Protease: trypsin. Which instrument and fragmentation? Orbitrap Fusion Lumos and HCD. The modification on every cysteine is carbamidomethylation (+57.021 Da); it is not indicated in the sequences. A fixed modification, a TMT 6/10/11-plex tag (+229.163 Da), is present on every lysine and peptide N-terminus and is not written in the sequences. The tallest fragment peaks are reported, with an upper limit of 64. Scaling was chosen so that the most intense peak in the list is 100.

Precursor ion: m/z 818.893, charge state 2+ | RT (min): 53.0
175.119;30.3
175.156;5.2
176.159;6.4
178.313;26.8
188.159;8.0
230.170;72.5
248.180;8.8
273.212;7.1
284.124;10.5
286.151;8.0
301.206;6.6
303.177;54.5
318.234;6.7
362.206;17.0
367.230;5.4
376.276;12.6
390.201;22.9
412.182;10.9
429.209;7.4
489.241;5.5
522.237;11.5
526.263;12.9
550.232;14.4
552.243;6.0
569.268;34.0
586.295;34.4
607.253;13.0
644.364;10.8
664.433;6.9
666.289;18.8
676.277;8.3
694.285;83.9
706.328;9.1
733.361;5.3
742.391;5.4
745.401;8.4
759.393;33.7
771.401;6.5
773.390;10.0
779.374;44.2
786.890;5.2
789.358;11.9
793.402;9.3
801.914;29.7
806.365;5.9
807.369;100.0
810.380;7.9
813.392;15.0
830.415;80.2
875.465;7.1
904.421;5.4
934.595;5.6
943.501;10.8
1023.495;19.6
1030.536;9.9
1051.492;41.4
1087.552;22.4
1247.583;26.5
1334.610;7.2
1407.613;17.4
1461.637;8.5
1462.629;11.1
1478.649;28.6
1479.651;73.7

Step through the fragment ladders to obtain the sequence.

The precursor ion (m/z 818.893, charge 2+) has a neutral mass of 1635.771 Da.

y ions, from the C-terminus, starting at water plus a proton (19.018):
y1 175.119: +156.101 = R
y2 303.177: +128.058 = Q
y? 489.241: +186.064 = a gap (could be W, or A + D, or E + G, in either order)
y? 586.295: +97.054 = P
y? 733.361: +147.066 = F
y? 830.415: +97.054 = P
y? 943.501: +113.086 = L/I
y? 1030.536: +87.035 = S
y? 1087.552: +57.016 = G
y? 1247.583: +160.031 = C(+57.02)
What is left from the last y ion to MH+: 389.20 = C(+57.02) with the terminal +229.16

b-ion ladder, read starting at the N-terminus, from a single proton (1.007):
b1 390.201: +389.194 = C(+57.02) with the terminal +229.16
b2 550.232: +160.031 = C(+57.02)
b3 607.253: +57.021 = G
b4 694.285: +87.032 = S
b5 807.369: +113.084 = L/I
b6 904.421: +97.052 = P
b7 1051.492: +147.071 = F
b? 1334.610: +283.118 = a gap (could be P + W, in either order)
Remainder from the last b ion to MH+ minus water: 284.16 = a gap (could be Q + R, in either order)

Partial sequence: CCGSLPFP[186.064]QR. Any L could be I.

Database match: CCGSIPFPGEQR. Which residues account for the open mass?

The gap of 186.064 is GE, calculated 186.064.
Total: 1635.770 Da calculated, 1635.771 Da from the precursor.

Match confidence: 0.99
Matched peaks: y1 at 175.119; cleaved tag at 230.170; internal-PGE at 284.124; y2-NH3 at 286.151; y2 at 303.177; a1 at 362.206; b1 at 390.201; internal-PGEQ at 412.182; y4 at 489.241; a2 at 522.237; b2 at 550.232; y5-NH3 at 569.268; y5 at 586.295; b3 at 607.253; a4 at 666.289; b4-H2O at 676.277; b4 at 694.285; y6 at 733.361; a5 at 779.374; b5-H2O at 789.358; b5 at 807.369; parent-NH3²⁺ at 810.380; y7-NH3 at 813.392; y7 at 830.415; b6 at 904.421; y8 at 943.501; a7 at 1023.495; y9 at 1030.536; b7 at 1051.492; y10 at 1087.552; y11 at 1247.583; b10 at 1334.610